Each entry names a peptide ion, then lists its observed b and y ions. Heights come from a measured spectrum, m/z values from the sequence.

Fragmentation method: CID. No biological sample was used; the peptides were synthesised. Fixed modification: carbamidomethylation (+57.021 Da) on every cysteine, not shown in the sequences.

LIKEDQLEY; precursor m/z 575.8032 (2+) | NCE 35
182.081(22.00) = y1|227.175(17.00) = b2|242.660(2.00) = b4^2|300.174(1.00) = b5^2|311.124(11.00) = y2|
355.270(6.00) = b3|364.203(2.00) = b6^2|420.745(12.00) = b7^2|424.208(13.00) = y3|462.719(7.00) = y7^2|
484.313(32.01) = b4|485.266(91.99) = b8^2|519.261(4.00) = y8^2|552.266(14.00) = y4|599.340(13.00) = b5|
667.293(3.00) = y5|727.398(27.00) = b6|796.336(16.00) = y6|840.483(54.00) = b7|924.431(77.00) = y7|
969.525(100.00) = b8|1037.515(2.00) = y8

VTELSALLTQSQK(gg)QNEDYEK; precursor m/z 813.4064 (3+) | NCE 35
276.155(1.00) = y2|330.166(3.00) = b3|342.148(1.00) = y5^2|399.169(2.00) = y6^2|439.219(6.00) = y3|
443.250(6.00) = b4|530.282(2.00) = b5|554.246(6.00) = y4|584.267(15.00) = y8^2|601.319(8.00) = b6|
648.297(8.00) = y9^2|683.288(6.00) = y5|691.813(27.00) = y10^2|714.403(9.00) = b7|755.842(17.00) = y11^2|
757.415(7.00) = b13^2|797.331(15.00) = y6|806.366(2.00) = y12^2|827.487(6.00) = b8|862.908(58.01) = y13^2|
878.465(4.00) = b15^2|919.450(56.01) = y14^2|925.390(7.00) = y7|928.535(5.00) = b9|942.987(4.00) = b16^2|
954.969(30.00) = y15^2|998.485(100.00) = y16^2|1000.500(3.00) = b17^2|1055.027(56.01) = y17^2|1056.594(10.00) = b10|
1082.032(4.00) = b18^2|1119.548(56.01) = y18^2|1143.626(3.00) = b11|1146.553(1.00) = b19^2|1167.528(4.00) = y8|
1170.072(18.01) = y19^2|1271.684(2.00) = b12|1382.618(2.00) = y10

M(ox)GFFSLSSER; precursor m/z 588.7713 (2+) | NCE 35
205.064(11.00) = b2|304.162(2.00) = y2|352.133(50.98) = b3|391.194(13.00) = y3|478.226(52.00) = y4|
486.743(3.00) = y8^2|499.201(11.00) = b4|678.342(56.98) = y6|699.317(10.00) = b6|786.349(3.00) = b7|
825.410(100.00) = y7|972.479(12.00) = y8|1002.424(2.00) = b9|1029.500(4.00) = y9

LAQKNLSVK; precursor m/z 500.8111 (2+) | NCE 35
147.113(7.24) = y1|185.128(13.05) = b2|246.181(7.24) = y2|280.674(1.45) = y5^2|313.187(13.05) = b3|
333.213(17.40) = y3|334.708(2.90) = b6^2|344.721(1.45) = y6^2|408.751(43.48) = y7^2|427.758(1.45) = b8^2|
441.282(5.80) = b4|444.269(100.00) = y8^2|446.297(11.60) = y4|555.325(10.14) = b5|560.340(44.92) = y5|
668.409(13.05) = b6|688.435(62.30) = y6|755.441(13.05) = b7|816.494(40.58) = y7|854.509(31.88) = b8|
887.531(5.80) = y8

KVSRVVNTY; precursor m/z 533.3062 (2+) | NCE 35
182.081(17.94) = y1|228.171(8.97) = b2|283.129(30.76) = y2|335.224(6.41) = b6^2|392.245(16.66) = b7^2|
397.172(11.54) = y3|419.725(1.28) = y7^2|442.769(80.76) = b8^2|469.259(1.28) = y8^2|471.304(11.54) = b4|
496.240(5.13) = y4|570.372(16.66) = b5|595.309(2.56) = y5|669.441(61.52) = b6|751.410(2.56) = y6|
783.484(41.02) = b7|838.442(100.00) = y7|884.531(21.79) = b8|937.510(79.49) = y8

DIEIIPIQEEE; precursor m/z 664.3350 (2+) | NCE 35
229.118(10.20) = b2|277.103(20.40) = y2|358.161(6.12) = b3|471.245(2.04) = b4|534.204(26.53) = y4|
584.329(4.08) = b5|647.288(12.24) = y5|681.382(2.04) = b6|744.341(2.04) = y6|794.466(2.04) = b7|
857.425(2.04) = y7|922.524(8.17) = b8|970.509(8.17) = y8|1051.567(100.00) = b9|1099.552(18.37) = y9|
1180.610(30.62) = b10

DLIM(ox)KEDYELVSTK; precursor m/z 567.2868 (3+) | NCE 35
229.118(10.00) = b2|248.160(1.00) = y2|274.176(1.00) = y5^2|335.193(11.00) = y3|338.697(1.00) = y6^2|
342.202(4.00) = b3|373.691(1.00) = b6^2|420.229(5.00) = y7^2|431.205(3.00) = b7^2|434.261(20.00) = y4|
477.743(4.00) = y8^2|489.238(4.00) = b4|512.736(7.00) = b8^2|547.345(23.00) = y5|577.258(10.00) = b9^2|
606.311(6.00) = y10^2|617.333(1.00) = b5|633.800(23.00) = b10^2|676.388(14.00) = y6|679.829(43.99) = y11^2|
683.334(9.00) = b11^2|726.850(1.00) = b12^2|736.371(100.00) = y12^2|746.375(2.00) = b6|777.374(1.00) = b13^2|
839.451(3.00) = y7|861.402(5.00) = b7|954.478(2.00) = y8|1024.466(2.00) = b8|1153.508(3.00) = b9